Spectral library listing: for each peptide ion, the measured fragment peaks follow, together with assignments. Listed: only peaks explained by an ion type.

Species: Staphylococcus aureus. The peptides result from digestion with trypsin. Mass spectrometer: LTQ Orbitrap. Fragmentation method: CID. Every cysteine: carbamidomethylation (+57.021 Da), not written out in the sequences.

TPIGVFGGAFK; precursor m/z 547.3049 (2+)
```
312.192 15 (b3)
448.256 20 (y9²⁺)
468.283 10 (b5)
479.263 16 (y5)
496.781 40 (y10²⁺)
538.303 16 (parent-H2O²⁺)
538.796 13 (parent-NH3²⁺)
626.330 55 (y6)
725.397 16 (y7)
782.421 100 (y8)
895.505 45 (y9)
```
Match probability: 99%

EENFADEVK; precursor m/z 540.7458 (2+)
```
241.082 3 (b2-H2O)
246.182 8 (y2)
355.126 19 (b3-H2O)
357.215 3 (y3-H2O)
375.225 11 (y3)
411.704 10 (y7²⁺)
472.241 3 (y4-H2O)
490.252 38 (y4)
502.194 64 (b4-H2O)
520.201 2 (b4)
531.742 65 (parent-H2O²⁺)
561.289 100 (y5)
573.232 29 (b5-H2O)
688.259 6 (b6-H2O)
708.358 17 (y6)
817.302 13 (b7-H2O)
822.400 12 (y7)
916.370 22 (b8-H2O)
```
Match probability: 99%

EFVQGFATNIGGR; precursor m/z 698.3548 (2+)
```
289.161 22 (y3)
501.761 22 (y10-H2O²⁺)
560.298 28 (y11²⁺)
617.336 45 (y6)
688.373 90 (y7)
761.360 24 (b7-H2O)
892.462 100 (y9)
1020.518 30 (y10)
1089.540 23 (b10-H2O)
1107.537 29 (b10)
```
Match probability: 99%